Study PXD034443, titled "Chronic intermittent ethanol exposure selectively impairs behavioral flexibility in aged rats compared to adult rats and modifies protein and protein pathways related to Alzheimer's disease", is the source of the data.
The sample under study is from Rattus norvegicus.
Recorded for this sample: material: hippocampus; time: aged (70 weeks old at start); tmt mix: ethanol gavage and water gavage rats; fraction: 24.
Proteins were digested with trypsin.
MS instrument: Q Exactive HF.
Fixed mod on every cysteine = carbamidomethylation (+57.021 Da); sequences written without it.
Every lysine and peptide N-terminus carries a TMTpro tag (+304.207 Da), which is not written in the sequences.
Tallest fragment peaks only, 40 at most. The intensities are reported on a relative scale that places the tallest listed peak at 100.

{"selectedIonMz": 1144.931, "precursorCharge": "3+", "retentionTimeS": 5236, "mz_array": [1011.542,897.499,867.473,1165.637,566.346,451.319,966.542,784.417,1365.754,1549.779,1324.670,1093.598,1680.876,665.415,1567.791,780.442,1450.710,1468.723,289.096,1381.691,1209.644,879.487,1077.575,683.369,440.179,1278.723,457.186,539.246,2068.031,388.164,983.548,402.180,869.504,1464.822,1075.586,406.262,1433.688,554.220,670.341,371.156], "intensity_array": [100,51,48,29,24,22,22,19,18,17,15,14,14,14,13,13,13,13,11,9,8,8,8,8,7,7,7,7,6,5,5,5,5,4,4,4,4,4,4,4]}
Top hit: TYNTINPTDGSVICQVSLAQVSDVDK (confident, 99%)
Modified residues: only the fixed ones
Chemical formula: C135[13C]14H244N34[15N]4O51S
Calculated monoisotopic mass: 3431.7739 Da
Matched intensity: 92%
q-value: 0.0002
Protein: Cytosolic 10-formyltetrahydrofolate dehydrogenase (Aldh1l1, P28037)
Taxon: Rattus norvegicus
Precursor neutral mass: 3431.771 Da
Marked peaks: int(CQ) at 289.096; int(PTDG) at 371.156; int(CQV) at 388.164; int(ICQ) at 402.180; b1 at 406.262; y1 at 451.319; y2 at 566.346; y3 at 665.415; b3 at 683.369; y4 at 780.442; b4 at 784.417; y5 at 867.473; a5 at 869.504; b5-H2O at 879.487; b5 at 897.499; y6 at 966.542; a6 at 983.548; b6 at 1011.542; y7-NH3 at 1077.575; y8 at 1165.637; b8 at 1209.644; y9 at 1278.723; b9 at 1324.670; y10 at 1365.754; b10 at 1381.691; b11-H2O at 1450.710; y11 at 1464.822; b11 at 1468.723; b12-H2O at 1549.779; b12 at 1567.791; b13 at 1680.876; b16 at 2068.031